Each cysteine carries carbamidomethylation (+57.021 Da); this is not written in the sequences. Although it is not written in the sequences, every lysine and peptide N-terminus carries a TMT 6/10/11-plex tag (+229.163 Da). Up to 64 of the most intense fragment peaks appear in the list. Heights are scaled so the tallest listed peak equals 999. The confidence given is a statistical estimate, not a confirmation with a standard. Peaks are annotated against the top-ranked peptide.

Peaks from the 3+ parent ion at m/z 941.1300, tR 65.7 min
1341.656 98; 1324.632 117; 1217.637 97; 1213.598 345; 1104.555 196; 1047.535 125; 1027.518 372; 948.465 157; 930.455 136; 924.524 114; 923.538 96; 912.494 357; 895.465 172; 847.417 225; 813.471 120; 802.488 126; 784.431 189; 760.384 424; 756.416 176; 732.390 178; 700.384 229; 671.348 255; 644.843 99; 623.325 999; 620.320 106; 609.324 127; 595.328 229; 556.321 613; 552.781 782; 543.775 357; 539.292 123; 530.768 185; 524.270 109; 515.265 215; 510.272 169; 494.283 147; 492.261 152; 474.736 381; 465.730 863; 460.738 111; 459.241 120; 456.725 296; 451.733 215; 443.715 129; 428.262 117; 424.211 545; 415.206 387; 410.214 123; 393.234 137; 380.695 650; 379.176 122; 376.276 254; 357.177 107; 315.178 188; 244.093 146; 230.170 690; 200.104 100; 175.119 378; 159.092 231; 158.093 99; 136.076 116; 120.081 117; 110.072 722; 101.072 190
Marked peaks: 175.119 -> y1+ | 379.176 -> y3+ | 492.261 -> y4+ | 620.320 -> y5+ | 393.234 -> b1+ | 494.283 -> b2+ | 623.325 -> b3+ | 760.384 -> b4+ | 380.695 -> b4++ | 847.417 -> b5+ | 424.211 -> b5++ | 948.465 -> b6+ | 474.736 -> b6++ | 1047.535 -> b7+ | 524.270 -> b7++ | 1104.555 -> b8+ | 552.781 -> b8++ | 1217.637 -> b9+ | 609.324 -> b9++ | 644.843 -> b10++ | 158.093 -> y1-NH3+ | 315.178 -> y3-CH4SO+ | 428.262 -> y4-CH4SO+ | 556.321 -> y5-CH4SO+ | 671.348 -> y6-CH4SO+ | 784.431 -> y7-CH4SO+ | 912.494 -> y8-CH4SO+ | 1027.518 -> y9-CH4SO+ | 1341.656 -> y11-CH4SO+ | 415.206 -> b5-H2O++ | 930.455 -> b6-H2O+ | 465.730 -> b6-H2O++ | 515.265 -> b7-H2O++ | 543.775 -> b8-H2O++ | 1213.598 -> b19-NH3++ | 595.328 -> a3+ | 732.390 -> a4+ | 200.104 -> AQ internal | 244.093 -> DQ internal | 357.177 -> DQL internal | 101.072 -> Q immonium | 110.072 -> H immonium | 136.076 -> Y immonium | 159.092 -> W immonium | 230.170 -> intact tag
Best hit: YTEHSTVGLAQQWDQLDQLGM[+15.9949]R, firm
PTMs: oxidation on M21
Molecular formula: C119[13C]4H190N33[15N]O40S
Matched intensity: 82%
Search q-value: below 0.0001
Protein match: Spectrin alpha chain, non-erythrocytic 1 (Sptan1, P16546)
Location: 2282-2303
Precursor neutral mass: 2820.368 Da
Residues whose order the peaks leave open: Q11-D17, G20-M21

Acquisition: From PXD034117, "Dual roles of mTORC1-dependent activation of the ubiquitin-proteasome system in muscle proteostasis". The sample derives from Mus musculus. Recorded for this sample: material: skeletal muscle. Enzyme: trypsin. Recorded on Q Exactive HF.